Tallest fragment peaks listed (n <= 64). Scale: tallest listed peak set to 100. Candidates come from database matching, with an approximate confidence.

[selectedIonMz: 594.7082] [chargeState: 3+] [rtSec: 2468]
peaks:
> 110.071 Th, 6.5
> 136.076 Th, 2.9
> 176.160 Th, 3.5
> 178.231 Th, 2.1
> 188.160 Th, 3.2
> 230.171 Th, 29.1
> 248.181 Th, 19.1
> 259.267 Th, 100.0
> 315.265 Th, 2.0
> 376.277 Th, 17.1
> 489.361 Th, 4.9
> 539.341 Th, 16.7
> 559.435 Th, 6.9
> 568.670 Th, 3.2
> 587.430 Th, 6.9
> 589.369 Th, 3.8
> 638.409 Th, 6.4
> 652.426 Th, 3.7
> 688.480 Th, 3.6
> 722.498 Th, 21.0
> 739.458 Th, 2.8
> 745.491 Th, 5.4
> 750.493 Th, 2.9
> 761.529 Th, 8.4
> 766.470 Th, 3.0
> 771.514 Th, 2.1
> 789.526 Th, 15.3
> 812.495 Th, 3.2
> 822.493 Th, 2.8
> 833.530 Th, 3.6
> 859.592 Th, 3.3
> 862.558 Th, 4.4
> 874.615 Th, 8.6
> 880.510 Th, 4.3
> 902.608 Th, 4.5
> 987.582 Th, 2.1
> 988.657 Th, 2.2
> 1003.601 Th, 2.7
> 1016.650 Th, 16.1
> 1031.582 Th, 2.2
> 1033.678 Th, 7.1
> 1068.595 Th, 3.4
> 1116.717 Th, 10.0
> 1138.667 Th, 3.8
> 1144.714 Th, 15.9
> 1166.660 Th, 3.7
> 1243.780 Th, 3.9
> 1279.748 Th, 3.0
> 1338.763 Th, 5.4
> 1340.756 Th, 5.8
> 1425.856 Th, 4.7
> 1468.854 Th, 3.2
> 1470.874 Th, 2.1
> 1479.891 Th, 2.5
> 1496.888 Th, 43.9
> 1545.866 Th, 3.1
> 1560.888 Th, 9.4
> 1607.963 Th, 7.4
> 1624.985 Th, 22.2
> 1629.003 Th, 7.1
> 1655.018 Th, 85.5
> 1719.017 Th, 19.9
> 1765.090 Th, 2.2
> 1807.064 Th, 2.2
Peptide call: (tmt)-K(tmt)TTINQVYK(tmt), 99%
Modified residues: a TMT 6/10/11-plex tag on the N-terminus, a TMT 6/10/11-plex tag on K1 and a TMT 6/10/11-plex tag on K9
Matched intensity: 29%
Bond coverage: 8 of 8
Taxon: Bacillus subtilis
Neutral mass: 1781.103 Da
Matched peaks:
immonium Y: 136.076
tag ion: 230.171
y1: 376.277
y2: 539.341
a1: 559.435
b1: 587.430
y3: 638.409
b2: 688.480
a3: 761.529
y4: 766.470
b3-H2O: 771.514
b3: 789.526
a4: 874.615
y5: 880.510
b4: 902.608
a5: 988.657
b5: 1016.650
a6: 1116.717
b6: 1144.714
b7: 1243.780

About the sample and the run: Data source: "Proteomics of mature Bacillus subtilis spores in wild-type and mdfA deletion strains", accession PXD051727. The biological source of the sample is Bacillus subtilis PY79. Experimental condition: strain: PY79; material: mature spores; extract: high pH reversed-phase peptide fraction; fraction: 7. The digest was prepared with trypsin. MS/MS acquired on Orbitrap Fusion.